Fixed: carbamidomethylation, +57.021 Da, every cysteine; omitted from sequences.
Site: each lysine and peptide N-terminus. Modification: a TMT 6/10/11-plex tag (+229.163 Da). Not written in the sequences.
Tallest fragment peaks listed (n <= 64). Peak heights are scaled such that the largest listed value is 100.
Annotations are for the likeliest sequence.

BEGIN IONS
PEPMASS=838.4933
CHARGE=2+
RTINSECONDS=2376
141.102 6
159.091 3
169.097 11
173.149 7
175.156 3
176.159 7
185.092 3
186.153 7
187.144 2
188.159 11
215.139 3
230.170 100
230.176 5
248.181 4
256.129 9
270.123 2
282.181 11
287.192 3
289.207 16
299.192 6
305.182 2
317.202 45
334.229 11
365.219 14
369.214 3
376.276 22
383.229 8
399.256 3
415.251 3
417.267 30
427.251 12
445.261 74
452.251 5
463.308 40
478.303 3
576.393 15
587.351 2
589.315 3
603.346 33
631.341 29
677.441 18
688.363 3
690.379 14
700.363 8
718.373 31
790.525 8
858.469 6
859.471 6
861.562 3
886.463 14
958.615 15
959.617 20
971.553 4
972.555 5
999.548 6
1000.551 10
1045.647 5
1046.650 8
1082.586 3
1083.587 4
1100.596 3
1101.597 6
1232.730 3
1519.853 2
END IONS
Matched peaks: y1 = 376.276 | y2 = 463.308 | y3 = 576.393 | y4 = 677.441 | y5 = 790.525 | y6 = 861.562 | y7 = 958.615 | y8 = 1045.647 | b1 = 317.202 | b2 = 445.261 | b3 = 631.341 | b4 = 718.373 | b6 = 886.463 | b7 = 999.548 | b8 = 1100.596 | b2-H2O = 427.251 | b4-H2O = 700.363 | b8-H2O = 1082.586 | a1 = 289.207 | a2 = 417.267 | a3 = 603.346 | a4 = 690.379 | a6 = 858.469 | a7 = 971.553 | PA-CO internal = 141.102 | PA internal = 169.097 | SP internal = 185.092 | LT-CO internal = 187.144 | LT internal = 215.139 | SPA internal = 256.129 | PAL internal = 282.181 | SPAL internal = 369.214 | PALT internal = 383.229 | W immonium = 159.091 | intact tag = 230.170 | a6 M+1 = 859.471 | a7 M+1 = 972.555
Leading candidate: SQWSPALTISK, 0.99
PTMs: only the fixed ones | Molecular formula: C71[13C]8H128N16[15N]2O21 | Calculated monoisotopic mass: 1674.9711 Da | Precursor mass error: +0.6 ppm | Cleavages seen: 10 of 10 | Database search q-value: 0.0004 | Stretches of unproven order: none

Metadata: Organism of origin: Rattus norvegicus. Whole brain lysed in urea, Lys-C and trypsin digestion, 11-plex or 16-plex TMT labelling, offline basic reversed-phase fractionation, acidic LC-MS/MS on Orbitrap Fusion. Conditions of this sample: material: whole brain. Protein digestion was performed with trypsin. Acquisition: HCD on Orbitrap Fusion.